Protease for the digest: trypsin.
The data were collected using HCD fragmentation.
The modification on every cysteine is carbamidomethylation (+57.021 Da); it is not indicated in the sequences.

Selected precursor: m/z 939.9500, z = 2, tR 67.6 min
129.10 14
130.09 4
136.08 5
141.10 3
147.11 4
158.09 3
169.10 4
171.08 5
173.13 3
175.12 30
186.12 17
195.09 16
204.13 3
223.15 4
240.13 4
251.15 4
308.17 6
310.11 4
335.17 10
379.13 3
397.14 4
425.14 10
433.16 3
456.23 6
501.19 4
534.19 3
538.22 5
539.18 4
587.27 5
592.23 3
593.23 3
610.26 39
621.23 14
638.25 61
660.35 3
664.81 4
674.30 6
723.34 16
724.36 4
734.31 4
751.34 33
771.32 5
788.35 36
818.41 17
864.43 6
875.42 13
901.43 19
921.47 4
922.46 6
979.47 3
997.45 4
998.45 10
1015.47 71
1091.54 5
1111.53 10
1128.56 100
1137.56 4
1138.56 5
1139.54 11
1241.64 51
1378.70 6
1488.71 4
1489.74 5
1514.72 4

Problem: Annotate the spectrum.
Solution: y1 +R (175.12) | y4 +SGH (456.23) | y5 +M (587.27) | y6 +S (674.30) | y7 +N (788.35) | y8 +I (901.43) | y9 +N (1015.47) | y10 +I (1128.56) | y11 +I (1241.64) | y12 +H (1378.70) | b5 (501.19) | b6 +H (638.25) | b7 +I (751.34) | b8 +I (864.43) | b10 +NI (1091.54) | y1-NH3 (158.09) | y7-NH3 (771.32) | y9-NH3 (998.45) | y10-NH3 (1111.53) | b6-NH3 (621.23) | b7-NH3 (734.31) | a2 (186.12) | a6 (610.26) | a7 (723.34) | int(GH) (195.09) | int(HI-CO) (223.15) | int(HI) (251.15) | int(GHI) (308.17) | int(DGH) (310.11) | int(DDGH) (425.14)

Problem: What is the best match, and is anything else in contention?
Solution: NVDDGHIININSMSGHR, 99%

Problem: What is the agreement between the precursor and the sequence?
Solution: Expected m/z 939.9474; deviation +2.8 ppm.

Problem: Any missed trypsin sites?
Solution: No, none.

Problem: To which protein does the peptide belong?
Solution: Dehydrogenase/reductase SDR family member 11 (DHRS11, Q6UWP2), residues 140 to 156.